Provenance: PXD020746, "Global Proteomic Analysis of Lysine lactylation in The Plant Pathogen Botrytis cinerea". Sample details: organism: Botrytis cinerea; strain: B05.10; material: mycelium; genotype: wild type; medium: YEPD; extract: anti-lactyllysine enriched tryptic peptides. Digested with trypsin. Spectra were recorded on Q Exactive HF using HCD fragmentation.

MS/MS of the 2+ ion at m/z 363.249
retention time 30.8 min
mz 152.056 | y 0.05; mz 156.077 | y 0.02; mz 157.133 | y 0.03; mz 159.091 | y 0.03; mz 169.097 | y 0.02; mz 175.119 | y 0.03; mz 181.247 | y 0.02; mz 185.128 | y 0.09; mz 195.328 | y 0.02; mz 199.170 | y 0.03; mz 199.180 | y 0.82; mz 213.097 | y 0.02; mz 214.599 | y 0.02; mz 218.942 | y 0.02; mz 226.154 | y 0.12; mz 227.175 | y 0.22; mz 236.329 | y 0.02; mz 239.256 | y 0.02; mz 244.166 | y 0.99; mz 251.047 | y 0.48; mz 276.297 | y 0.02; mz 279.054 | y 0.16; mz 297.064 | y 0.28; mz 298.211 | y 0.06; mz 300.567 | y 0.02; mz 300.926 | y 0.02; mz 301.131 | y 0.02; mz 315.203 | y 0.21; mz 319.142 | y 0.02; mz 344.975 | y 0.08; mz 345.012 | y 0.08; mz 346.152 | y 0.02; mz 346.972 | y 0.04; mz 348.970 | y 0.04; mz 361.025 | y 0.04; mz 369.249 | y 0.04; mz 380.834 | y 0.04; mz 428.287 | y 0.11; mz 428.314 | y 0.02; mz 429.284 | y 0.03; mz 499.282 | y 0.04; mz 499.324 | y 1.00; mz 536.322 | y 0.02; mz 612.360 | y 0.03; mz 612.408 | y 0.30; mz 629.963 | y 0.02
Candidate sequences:
- LLALAPK (confidence 0.95)
Chemical formula: C35H64N8O8; Matched intensity: 69%; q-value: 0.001; Neutral mass: 724.483 Da; Stretches of unproven order: P6-K7
Interpreted peaks: 499.32 -> y5+ | 244.17 -> y2+ | 199.18 -> a2+ | 612.41 -> y6+ | 227.18 -> b2+ | 315.20 -> y3+ | 226.15 -> y2-H2O+ | 428.29 -> y4+ | 185.13 -> internal LA | 298.21 -> b3+ | 369.25 -> internal LALA | 157.13 -> internal LA-CO | 169.10 -> internal AP